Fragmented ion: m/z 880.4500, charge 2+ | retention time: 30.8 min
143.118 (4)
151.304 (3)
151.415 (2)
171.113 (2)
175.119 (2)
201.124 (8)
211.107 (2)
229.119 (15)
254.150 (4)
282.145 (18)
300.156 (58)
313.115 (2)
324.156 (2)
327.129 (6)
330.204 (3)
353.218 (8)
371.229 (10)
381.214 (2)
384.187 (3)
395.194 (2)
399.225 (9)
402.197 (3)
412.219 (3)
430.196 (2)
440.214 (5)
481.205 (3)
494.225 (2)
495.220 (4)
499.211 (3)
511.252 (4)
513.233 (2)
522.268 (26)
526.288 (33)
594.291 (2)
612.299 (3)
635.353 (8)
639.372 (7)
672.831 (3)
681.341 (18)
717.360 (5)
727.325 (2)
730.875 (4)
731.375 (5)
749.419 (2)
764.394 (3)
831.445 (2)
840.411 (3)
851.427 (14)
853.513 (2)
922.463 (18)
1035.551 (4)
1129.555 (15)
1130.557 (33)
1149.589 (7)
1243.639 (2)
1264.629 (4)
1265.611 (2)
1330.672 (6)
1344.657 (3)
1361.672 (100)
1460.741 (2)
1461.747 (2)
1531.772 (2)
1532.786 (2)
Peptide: EVAVPDNLASEIPSYR
ID confidence: 99%
Next best: none
Modifications: none; Formula: C77H122N20O27; Calculated mass: 1758.8788 Da; Intensity explained: 69%; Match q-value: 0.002; Protein match: Elongation factor G (SAMN02745219_00901, A0A1M6DGA6)
Explained peaks: [(143.12, "int(VA-CO)"), (171.11, "int(VA)"), (175.12, "y1"), (201.12, "a2"), (211.11, "b2-H2O"), (229.12, "b2"), (282.15, "b3-H2O"), (300.16, "b3"), (327.13, "int(PDN)"), (371.23, "a4"), (381.21, "b4-H2O"), (399.23, "b4"), (440.21, "int(PDNL)"), (511.25, "int(PDNLA)"), (522.27, "y4"), (635.35, "y5"), (672.83, "y12-NH3^2+"), (681.34, "y12^2+"), (730.88, "y13^2+"), (731.38, "y13^2+ M+1"), (764.39, "y6"), (851.43, "y7"), (922.46, "y8"), (1035.55, "y9"), (1149.59, "y10"), (1264.63, "y11"), (1344.66, "y12-NH3"), (1361.67, "y12"), (1460.74, "y13"), (1461.75, "y13 M+1"), (1531.77, "y14"), (1532.79, "y14 M+1")]

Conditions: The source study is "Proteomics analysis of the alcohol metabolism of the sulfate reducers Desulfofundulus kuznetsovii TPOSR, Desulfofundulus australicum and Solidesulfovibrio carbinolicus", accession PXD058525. The protease here was trypsin. Mass spectrometer Orbitrap Exploris 480, fragmentation HCD.